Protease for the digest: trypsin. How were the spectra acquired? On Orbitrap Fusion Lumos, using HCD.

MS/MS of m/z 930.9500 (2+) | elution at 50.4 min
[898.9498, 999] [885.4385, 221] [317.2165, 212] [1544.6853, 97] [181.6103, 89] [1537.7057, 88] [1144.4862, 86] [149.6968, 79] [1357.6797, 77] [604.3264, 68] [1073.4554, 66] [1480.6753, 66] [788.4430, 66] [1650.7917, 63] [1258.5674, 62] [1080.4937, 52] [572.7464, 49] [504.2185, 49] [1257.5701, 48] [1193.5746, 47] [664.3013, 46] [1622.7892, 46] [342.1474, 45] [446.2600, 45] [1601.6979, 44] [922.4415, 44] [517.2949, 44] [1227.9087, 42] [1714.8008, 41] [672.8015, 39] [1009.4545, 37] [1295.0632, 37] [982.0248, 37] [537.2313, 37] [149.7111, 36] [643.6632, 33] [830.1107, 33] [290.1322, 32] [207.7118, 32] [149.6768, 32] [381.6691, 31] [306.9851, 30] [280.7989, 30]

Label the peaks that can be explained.
- y3, 317.2165
- y4, 446.2600
- y5, 517.2949
- y6, 604.3264
- y8, 788.4430
- y13, 1357.6797
- b4, 504.2185
- b9, 1073.4554
- b9(2+), 537.2313
- b10, 1144.4862
- b10(2+), 572.7464
- b11, 1257.5701
- b12(2+), 672.8015
- b14, 1544.6853
- b15, 1601.6979
- b16, 1714.8008
- b9-64, 1009.4545
- b10-64, 1080.4937
- b11-64, 1193.5746
- b12-17(2+), 664.3013
- b14-64, 1480.6753
- b15-64, 1537.7057
- b16-64, 1650.7917
- precursor-64(2+), 898.9498
- precursor-17(2+), 922.4415
- b11+i, 1258.5674

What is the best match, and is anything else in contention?
M(ox)AERPEVQ(deam)DALSAEGLK - 90%

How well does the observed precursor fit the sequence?
Computed m/z 930.9540, giving -4.3 ppm error.